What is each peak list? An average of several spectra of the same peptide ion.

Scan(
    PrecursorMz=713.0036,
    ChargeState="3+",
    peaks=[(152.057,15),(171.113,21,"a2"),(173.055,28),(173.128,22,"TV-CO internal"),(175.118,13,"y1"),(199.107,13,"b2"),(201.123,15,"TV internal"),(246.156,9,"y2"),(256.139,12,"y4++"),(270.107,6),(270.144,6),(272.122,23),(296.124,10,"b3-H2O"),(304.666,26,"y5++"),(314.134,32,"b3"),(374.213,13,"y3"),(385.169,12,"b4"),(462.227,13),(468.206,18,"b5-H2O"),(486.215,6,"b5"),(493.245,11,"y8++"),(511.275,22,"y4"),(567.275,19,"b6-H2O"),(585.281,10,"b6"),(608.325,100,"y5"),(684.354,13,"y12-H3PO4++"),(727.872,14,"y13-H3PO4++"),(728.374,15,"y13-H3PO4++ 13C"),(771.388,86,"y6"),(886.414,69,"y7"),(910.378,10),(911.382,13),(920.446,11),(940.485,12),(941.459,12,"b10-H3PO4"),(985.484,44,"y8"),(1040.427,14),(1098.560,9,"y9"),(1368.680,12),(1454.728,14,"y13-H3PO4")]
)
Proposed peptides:
- PTDATVSLS(ph)SLVDYPHQAR, more likely than not
- PTDATVSLSS(ph)LVDYPHQAR, less likely
- PTDATVS(ph)LSSLVDYPHQAR, less likely
From protein: Rho GTPase-activating protein 45 (Arhgap45, Q3TBD2)

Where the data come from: The sample comes from Mus musculus. MS/MS fragmentation: HCD.